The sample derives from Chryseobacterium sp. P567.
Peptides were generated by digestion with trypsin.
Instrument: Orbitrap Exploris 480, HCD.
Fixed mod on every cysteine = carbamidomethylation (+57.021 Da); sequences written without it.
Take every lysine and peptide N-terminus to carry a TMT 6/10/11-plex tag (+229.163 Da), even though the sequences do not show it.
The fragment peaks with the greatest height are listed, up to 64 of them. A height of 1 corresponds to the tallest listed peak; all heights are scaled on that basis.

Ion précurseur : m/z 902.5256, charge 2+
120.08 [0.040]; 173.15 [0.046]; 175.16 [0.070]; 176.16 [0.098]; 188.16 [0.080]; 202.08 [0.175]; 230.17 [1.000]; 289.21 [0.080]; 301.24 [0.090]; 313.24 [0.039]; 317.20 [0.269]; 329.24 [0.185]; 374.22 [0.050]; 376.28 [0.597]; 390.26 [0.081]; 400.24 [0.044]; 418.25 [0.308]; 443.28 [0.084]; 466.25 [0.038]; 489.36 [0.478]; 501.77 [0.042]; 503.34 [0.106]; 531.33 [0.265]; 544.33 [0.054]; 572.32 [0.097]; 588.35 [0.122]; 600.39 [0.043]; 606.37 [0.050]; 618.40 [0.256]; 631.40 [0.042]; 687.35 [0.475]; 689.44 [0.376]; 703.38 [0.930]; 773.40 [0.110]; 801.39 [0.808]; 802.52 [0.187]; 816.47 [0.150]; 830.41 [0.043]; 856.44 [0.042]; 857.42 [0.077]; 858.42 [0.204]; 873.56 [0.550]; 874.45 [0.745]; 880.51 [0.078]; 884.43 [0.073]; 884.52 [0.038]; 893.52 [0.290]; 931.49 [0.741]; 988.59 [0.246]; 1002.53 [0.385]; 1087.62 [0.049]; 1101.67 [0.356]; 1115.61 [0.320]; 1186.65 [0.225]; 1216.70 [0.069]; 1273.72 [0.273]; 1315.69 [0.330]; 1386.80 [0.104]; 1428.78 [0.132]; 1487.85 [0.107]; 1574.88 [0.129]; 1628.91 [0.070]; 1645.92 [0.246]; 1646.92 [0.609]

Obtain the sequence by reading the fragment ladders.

A precursor at m/z 902.5256 with charge 2+ means a neutral mass of 1803.037 Da.

y series, read from the C-terminus, starting from water plus a proton (19.018):
y1 376.28: +357.26 = K(+229.16)
y2 489.36: +113.08 = L/I
y3 618.40: +129.04 = E
y4 689.44: +71.04 = A
y5 802.52: +113.08 = L/I
y6 873.56: +71.04 = A
y7 988.59: +115.03 = D
y8 1101.67: +113.08 = L/I
y9 1216.70: +115.03 = D
y10 1273.72: +57.02 = G
y11 1386.80: +113.08 = L/I
y12 1487.85: +101.05 = T
Step from the final y ion to the whole peptide (MH+): 316.19 = S with the terminal +229.16

b ladder, read from the N-terminal end, beginning with a proton (1.007):
b1 317.20: +316.19 = S with the terminal +229.16
b2 418.25: +101.05 = T
b3 531.33: +113.08 = L/I
b4 588.35: +57.02 = G
b5 703.38: +115.03 = D
b6 816.47: +113.09 = L/I
b7 931.49: +115.02 = D
b8 1002.53: +71.04 = A
b9 1115.61: +113.08 = L/I
b10 1186.65: +71.04 = A
b11 1315.69: +129.04 = E
b12 1428.78: +113.09 = L/I
From the last b ion to the whole peptide (MH+, less water): 357.25 = K(+229.16)

STLGDIDALAELK matches; calculated mass 1803.040 Da. The masses do not tell L from I, so that choice is not read from the ladders.

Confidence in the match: secure, 99%
Fragment assignments: whole tag = 230.17 | a1 = 289.21 | b1 = 317.20 | y1 = 376.28 | a2 = 390.26 | b2-H2O = 400.24 | b2 = 418.25 | y2 = 489.36 | a3 = 503.34 | b3 = 531.33 | b4 = 588.35 | y3-H2O = 600.39 | y3 = 618.40 | y4 = 689.44 | b5 = 703.38 | y5 = 802.52 | b6 = 816.47 | y6 = 873.56 | precursor-H2O++ = 893.52 | b7 = 931.49 | y7 = 988.59 | b8 = 1002.53 | a9 = 1087.62 | y8 = 1101.67 | b9 = 1115.61 | b10 = 1186.65 | y9 = 1216.70 | y10 = 1273.72 | b11 = 1315.69 | y11 = 1386.80 | b12 = 1428.78 | y12 = 1487.85